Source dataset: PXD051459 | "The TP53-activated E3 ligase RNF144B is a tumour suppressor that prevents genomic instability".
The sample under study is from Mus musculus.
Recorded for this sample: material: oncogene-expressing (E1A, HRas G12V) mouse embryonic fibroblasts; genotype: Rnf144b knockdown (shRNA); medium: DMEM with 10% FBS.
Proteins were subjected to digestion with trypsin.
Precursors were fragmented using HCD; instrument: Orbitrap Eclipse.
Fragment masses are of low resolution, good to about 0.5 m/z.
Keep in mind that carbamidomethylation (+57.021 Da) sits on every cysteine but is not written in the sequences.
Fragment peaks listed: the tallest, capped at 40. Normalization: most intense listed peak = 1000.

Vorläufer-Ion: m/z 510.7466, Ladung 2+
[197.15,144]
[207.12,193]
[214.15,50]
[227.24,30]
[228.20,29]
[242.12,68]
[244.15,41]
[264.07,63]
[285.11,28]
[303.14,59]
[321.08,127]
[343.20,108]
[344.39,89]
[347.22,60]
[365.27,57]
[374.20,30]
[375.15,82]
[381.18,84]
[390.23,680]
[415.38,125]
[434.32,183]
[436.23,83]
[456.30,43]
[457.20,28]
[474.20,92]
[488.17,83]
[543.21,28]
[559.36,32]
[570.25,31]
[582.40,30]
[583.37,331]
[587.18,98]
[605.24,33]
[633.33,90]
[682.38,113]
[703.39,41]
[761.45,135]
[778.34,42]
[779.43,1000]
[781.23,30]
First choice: VNEMIIGGGM (99%)
Mods: none; Formula: C42H73N11O14S2; Calculated mass: 1019.4780 Da; Precursor mass error: +0.6 ppm; Intensity explained: 28%; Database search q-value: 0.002; Protein match: Phosphoglycerate kinase 1 (Pgk1, P09411); Position in protein: 231-240; Species: Mus musculus; Peptide ends: one end was not made by the enzyme
Annotation:
[197.15,144] [b(2)-NH3]
[207.12,193] [y(2)]
[214.15,50] [b(2)]
[227.24,30] [n/a]
[228.20,29] [n/a]
[242.12,68] [n/a]
[244.15,41] [n/a]
[264.07,63] [y(3)]
[285.11,28] [n/a]
[303.14,59] [y(4)-H2O]
[321.08,127] [y(4)]
[343.20,108] [b(3)]
[344.39,89] [n/a]
[347.22,60] [n/a]
[365.27,57] [n/a]
[374.20,30] [n/a]
[375.15,82] [n/a]
[381.18,84] [n/a]
[390.23,680] [n/a]
[415.38,125] [n/a]
[434.32,183] [y(5)]
[436.23,83] [n/a]
[456.30,43] [b(4)-H2O]
[457.20,28] [n/a]
[474.20,92] [b(4)]
[488.17,83] [n/a]
[543.21,28] [n/a]
[559.36,32] [a(5)]
[570.25,31] [b(5)-NH3]
[582.40,30] [n/a]
[583.37,331] [n/a]
[587.18,98] [b(5)]
[605.24,33] [n/a]
[633.33,90] [n/a]
[682.38,113] [b(6)-H2O]
[703.39,41] [n/a]
[761.45,135] [n/a]
[778.34,42] [n/a]
[779.43,1000] [n/a]
[781.23,30] [n/a]